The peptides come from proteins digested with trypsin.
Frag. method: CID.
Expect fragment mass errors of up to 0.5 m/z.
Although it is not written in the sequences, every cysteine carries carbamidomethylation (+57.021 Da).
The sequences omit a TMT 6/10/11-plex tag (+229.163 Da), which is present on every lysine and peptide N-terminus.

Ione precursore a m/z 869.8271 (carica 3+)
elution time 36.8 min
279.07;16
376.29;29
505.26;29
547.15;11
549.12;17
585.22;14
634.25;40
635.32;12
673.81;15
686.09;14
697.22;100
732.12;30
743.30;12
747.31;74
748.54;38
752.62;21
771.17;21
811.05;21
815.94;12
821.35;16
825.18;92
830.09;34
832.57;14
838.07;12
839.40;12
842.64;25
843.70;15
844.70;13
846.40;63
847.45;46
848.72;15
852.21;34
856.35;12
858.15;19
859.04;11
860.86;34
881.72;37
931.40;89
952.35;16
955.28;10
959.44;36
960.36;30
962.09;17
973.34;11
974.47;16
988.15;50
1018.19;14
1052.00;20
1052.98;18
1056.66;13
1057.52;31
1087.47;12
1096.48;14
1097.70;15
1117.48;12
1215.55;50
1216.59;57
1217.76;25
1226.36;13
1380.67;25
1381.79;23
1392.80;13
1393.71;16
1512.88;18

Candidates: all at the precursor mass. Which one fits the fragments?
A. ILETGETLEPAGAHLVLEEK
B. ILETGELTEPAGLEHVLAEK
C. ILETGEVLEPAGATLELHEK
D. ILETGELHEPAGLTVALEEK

Result: A, ILETGETLEPAGAHLVLEEK.

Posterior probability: 99%
Annotation: y11(2+) 697.22 | b14(2+) 825.18 | b16(2+) 931.40 | y4 747.31 | y5 846.40 | b9 1215.55 | y3 634.25 | b15(2+) 881.72 | y6 959.44 | y2 505.26 | y1 376.29 | b18(2+) 1052.00 | b3 585.22 | y7 1096.48 | y11 1392.80 | b5 743.30 | y3+i 635.32 | b14-18(2+) 815.94 | b7 973.34